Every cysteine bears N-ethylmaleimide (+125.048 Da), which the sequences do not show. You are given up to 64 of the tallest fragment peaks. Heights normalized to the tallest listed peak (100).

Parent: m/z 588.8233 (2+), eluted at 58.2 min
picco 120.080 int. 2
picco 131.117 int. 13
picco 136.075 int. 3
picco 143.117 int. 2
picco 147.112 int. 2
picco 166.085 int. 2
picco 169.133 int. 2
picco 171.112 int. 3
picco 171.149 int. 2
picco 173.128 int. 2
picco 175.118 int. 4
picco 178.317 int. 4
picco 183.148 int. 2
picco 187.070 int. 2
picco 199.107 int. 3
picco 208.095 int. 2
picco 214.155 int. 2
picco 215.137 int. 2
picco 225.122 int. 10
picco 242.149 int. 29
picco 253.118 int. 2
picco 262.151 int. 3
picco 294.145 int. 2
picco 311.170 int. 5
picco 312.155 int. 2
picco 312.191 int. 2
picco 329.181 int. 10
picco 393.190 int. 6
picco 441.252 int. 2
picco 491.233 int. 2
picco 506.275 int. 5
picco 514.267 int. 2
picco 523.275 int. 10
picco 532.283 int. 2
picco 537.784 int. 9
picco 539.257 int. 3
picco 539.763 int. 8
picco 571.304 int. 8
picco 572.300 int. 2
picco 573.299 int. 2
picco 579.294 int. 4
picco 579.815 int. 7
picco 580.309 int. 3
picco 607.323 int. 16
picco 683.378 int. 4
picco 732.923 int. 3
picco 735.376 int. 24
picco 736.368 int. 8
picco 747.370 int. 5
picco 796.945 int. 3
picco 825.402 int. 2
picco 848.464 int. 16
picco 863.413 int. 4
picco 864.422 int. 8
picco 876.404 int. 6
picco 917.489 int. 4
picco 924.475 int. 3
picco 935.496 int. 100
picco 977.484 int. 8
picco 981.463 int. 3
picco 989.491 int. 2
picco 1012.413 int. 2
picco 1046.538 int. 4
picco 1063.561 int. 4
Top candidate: LQSLQTLMSR, probability 0.99
Molecular formula: C49H89N15O16S
Monoisotopic mass: 1175.6332 Da
Error: -1.0 ppm
Explained intensity: 64%
Bonds covered: 9 of 9
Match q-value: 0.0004
Organism: Rhodotorula toruloides
Measured neutral mass: 1175.632 Da
Matched peaks:
picco 120.080 int. 2 = ?
picco 131.117 int. 13 = ?
picco 136.075 int. 3 = ?
picco 143.117 int. 2 = ?
picco 147.112 int. 2 = ?
picco 166.085 int. 2 = ?
picco 169.133 int. 2 = ?
picco 171.112 int. 3 = ?
picco 171.149 int. 2 = ?
picco 173.128 int. 2 = ?
picco 175.118 int. 4 = y1
picco 178.317 int. 4 = ?
picco 183.148 int. 2 = ?
picco 187.070 int. 2 = ?
picco 199.107 int. 3 = ?
picco 208.095 int. 2 = ?
picco 214.155 int. 2 = a2
picco 215.137 int. 2 = internal TL
picco 225.122 int. 10 = b2-NH3
picco 242.149 int. 29 = b2
picco 253.118 int. 2 = ?
picco 262.151 int. 3 = y2
picco 294.145 int. 2 = ?
picco 311.170 int. 5 = b3-H2O
picco 312.155 int. 2 = b3-NH3
picco 312.191 int. 2 = ?
picco 329.181 int. 10 = b3
picco 393.190 int. 6 = y3
picco 441.252 int. 2 = ?
picco 491.233 int. 2 = ?
picco 506.275 int. 5 = y4
picco 514.267 int. 2 = ?
picco 523.275 int. 10 = y9-H2O²⁺
picco 532.283 int. 2 = y9²⁺
picco 537.784 int. 9 = ?
picco 539.257 int. 3 = ?
picco 539.763 int. 8 = ?
picco 571.304 int. 8 = ?
picco 572.300 int. 2 = ?
picco 573.299 int. 2 = ?
picco 579.294 int. 4 = ?
picco 579.815 int. 7 = precursor-H2O²⁺
picco 580.309 int. 3 = precursor-NH3²⁺
picco 607.323 int. 16 = y5
picco 683.378 int. 4 = ?
picco 732.923 int. 3 = ?
picco 735.376 int. 24 = y6
picco 736.368 int. 8 = ?
picco 747.370 int. 5 = ?
picco 796.945 int. 3 = ?
picco 825.402 int. 2 = ?
picco 848.464 int. 16 = y7
picco 863.413 int. 4 = ?
picco 864.422 int. 8 = ?
picco 876.404 int. 6 = ?
picco 917.489 int. 4 = y8-H2O
picco 924.475 int. 3 = ?
picco 935.496 int. 100 = y8
picco 977.484 int. 8 = ?
picco 981.463 int. 3 = ?
picco 989.491 int. 2 = ?
picco 1012.413 int. 2 = ?
picco 1046.538 int. 4 = y9-NH3
picco 1063.561 int. 4 = y9

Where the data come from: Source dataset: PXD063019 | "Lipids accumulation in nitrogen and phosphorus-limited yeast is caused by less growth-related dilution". Species listed for the study: Yarrowia lipolytica and Rhodotorula toruloides. The study tests whether lipid accumulation in nitrogen- or phosphorus-limited oleaginous yeasts comes from higher lipid biosynthetic flux or from less dilution by growth, using 13C-glucose tracing and quantitative proteomics in Rhodotorula toruloides and Yarrowia lipolytica. These runs are label-free, absolute-quantification proteomics of R. toruloides lysate spiked with the UPS2 standard and fractionated by reverse-phase HPLC. Proteolytic enzyme: trypsin. The spectra were recorded with HCD fragmentation.